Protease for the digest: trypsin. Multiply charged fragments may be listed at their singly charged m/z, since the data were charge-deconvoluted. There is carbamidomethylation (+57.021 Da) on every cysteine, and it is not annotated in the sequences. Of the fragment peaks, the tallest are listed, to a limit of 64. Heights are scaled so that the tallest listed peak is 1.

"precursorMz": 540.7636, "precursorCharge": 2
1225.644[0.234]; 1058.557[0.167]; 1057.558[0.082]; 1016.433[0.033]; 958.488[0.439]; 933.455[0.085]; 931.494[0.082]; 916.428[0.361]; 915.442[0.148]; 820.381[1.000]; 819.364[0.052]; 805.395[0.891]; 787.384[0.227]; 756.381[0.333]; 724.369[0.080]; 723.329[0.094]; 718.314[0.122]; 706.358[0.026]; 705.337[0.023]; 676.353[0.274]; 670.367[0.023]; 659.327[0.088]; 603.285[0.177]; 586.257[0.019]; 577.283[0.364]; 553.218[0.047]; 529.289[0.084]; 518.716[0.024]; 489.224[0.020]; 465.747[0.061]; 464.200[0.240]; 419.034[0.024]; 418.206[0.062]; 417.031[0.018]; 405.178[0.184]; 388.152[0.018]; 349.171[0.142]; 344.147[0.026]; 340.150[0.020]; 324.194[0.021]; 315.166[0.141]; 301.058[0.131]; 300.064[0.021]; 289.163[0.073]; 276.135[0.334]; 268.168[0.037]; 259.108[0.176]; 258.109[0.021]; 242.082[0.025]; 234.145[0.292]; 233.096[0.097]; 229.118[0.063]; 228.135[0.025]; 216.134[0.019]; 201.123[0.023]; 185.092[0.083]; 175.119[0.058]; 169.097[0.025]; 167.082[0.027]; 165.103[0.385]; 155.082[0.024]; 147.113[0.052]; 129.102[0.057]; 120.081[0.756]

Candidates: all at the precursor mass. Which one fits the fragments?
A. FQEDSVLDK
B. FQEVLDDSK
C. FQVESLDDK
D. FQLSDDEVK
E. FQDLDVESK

The answer is B. Match counts for b and y ions: 6 for A, 10 for B, 5 for C, 4 for D and 6 for E.

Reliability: very high
Fragment assignments:
m/z 120.081: imm F
m/z 129.102: y(1)-H2O
m/z 147.113: y(1)
m/z 201.123: int EV-CO
m/z 216.134: y(2)-H2O
m/z 229.118: int EV
m/z 234.145: y(2)
m/z 258.109: int QE
m/z 259.108: b(2)-NH3
m/z 276.135: b(2)
m/z 344.147: int LDD
m/z 349.171: y(3)
m/z 388.152: b(3)-NH3
m/z 405.178: b(3)
m/z 464.200: y(4)
m/z 577.283: y(5)
m/z 659.327: y(6)-NH3
m/z 676.353: y(6)
m/z 787.384: y(7)-H2O
m/z 805.395: y(7)
m/z 915.442: y(8)-H2O
m/z 916.428: y(8)-NH3
m/z 933.455: y(8)